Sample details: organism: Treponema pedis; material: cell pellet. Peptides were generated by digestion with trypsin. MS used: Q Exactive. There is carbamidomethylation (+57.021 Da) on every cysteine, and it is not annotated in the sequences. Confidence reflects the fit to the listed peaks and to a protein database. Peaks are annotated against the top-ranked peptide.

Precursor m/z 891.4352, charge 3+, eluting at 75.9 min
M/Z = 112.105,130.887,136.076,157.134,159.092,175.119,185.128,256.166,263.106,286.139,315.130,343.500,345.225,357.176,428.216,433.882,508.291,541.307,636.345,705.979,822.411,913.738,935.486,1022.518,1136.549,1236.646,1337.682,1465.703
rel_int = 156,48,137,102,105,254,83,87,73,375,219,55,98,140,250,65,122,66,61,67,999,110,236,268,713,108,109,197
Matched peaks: 175.119 y(1), 345.225 y(3), 508.291 y(4), 636.345 y(5), 822.411 y(7), 935.486 y(8), 1022.518 y(9), 1136.549 y(10), 1465.703 y(13), 286.139 b(3), 357.176 b(4), 428.216 b(5), 541.307 b(6), 157.134 internal IA-CO, 185.128 internal IA, 256.166 internal IAA, 315.130 internal GEQ, 136.076 immonium Y
Best hit: GDIAALYTDGMVETVNSLGEQYGIR (firm, 99%)
Modifications: none; Theoretical neutral mass: 2671.2799 Da; Source protein: Sigma factor regulatory protein (TPE_1494, S6A8K5); Position in protein: 485-509; Precursor neutral mass: 2671.284 Da; Order taken from the database: G1-I3, Y7-V12, E13-V15, G19-E20, G23-I24